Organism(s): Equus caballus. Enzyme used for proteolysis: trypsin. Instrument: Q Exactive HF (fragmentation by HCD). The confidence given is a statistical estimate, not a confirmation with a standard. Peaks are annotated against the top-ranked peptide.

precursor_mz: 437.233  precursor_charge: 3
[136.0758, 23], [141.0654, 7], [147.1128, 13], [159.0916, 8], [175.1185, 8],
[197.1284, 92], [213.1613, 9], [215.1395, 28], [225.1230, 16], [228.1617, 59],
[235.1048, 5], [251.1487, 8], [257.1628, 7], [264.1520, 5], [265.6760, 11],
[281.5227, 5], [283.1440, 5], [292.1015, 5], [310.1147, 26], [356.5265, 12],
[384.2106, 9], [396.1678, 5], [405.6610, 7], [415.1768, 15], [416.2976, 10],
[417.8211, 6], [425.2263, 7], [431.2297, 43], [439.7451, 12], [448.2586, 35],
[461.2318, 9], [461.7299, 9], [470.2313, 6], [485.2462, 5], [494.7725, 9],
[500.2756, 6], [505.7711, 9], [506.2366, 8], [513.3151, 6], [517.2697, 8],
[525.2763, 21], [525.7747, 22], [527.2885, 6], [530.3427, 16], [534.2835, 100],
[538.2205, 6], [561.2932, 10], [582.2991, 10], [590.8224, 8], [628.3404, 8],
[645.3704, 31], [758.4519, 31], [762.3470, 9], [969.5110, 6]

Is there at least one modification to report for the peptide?
No, nothing to report.

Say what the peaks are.
y1 147.11, y3 416.30, y4 530.34, y4^2 265.68, y5 645.37, y6 758.45, y7^2 448.26, y8^2 505.77, y9^2 534.28, y9^3 356.53, y10^2 590.82, b4 415.18, b10^2 582.30, y4-NH3 513.32, y4-NH3^2 257.16, y5-NH3 628.34, y7-NH3^2 439.75, y9-H2O^2 525.28, y9-NH3^2 525.77, b2-H2O 225.12, b7-H2O 762.35, a2 215.14, parent-H2O^3 431.23, internal-HL 251.15, internal-GDH 310.11

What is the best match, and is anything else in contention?
ELGDHLDNLRK
Confidence: 99%
Other possibilities: none